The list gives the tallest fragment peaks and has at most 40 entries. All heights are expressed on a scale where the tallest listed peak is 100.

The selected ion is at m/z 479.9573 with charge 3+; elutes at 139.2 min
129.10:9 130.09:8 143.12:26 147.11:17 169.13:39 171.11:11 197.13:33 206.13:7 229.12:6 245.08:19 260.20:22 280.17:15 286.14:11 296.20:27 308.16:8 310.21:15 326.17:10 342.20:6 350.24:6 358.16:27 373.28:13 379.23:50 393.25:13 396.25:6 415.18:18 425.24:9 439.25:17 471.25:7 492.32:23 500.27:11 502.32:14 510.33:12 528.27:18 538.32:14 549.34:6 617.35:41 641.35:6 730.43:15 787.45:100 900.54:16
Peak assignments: 147.11 (y(1) +K), 260.20 (y(2) +L), 373.28 (y(3) +L), 502.32 (y(4) +E), 617.35 (y(5) +D), 730.43 (y(6) +L), 787.45 (y(7) +G), 900.54 (y(8) +I), 229.12 (b(2) +(+27.99)-IS), 342.20 (b(3) +L), 439.25 (b(4) +P), 538.32 (b(5) +V), 129.10 (y(1)-H2O), 130.09 (y(1)-NH3), 510.33 (a(5)), 286.14 (int. GLD), 310.21 (int. LPV), 358.16 (int. LDE), 415.18 (int. GLDE), 471.25 (int. LDEL)
Best candidate: (+27.99)-ISLPVIGLDELLK
Est. probability: 80%
Runners-up: IS(+27.99)LPVIGLDELLK (10%)
Source protein: Sarcoplasmic/endoplasmic reticulum calcium ATPase 1 (Atp2a1, Q8R429)
Residues: 973-985
Protein's organism: Mus musculus
Neutral mass: 1436.850 Da

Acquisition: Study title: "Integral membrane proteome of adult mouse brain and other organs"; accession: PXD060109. Organism: Mus musculus. Experimental condition: genotype: wild type; material: skeletal muscle; extract: integral membrane fraction (carbonate-extracted); time: adult. Digestion protease: trypsin.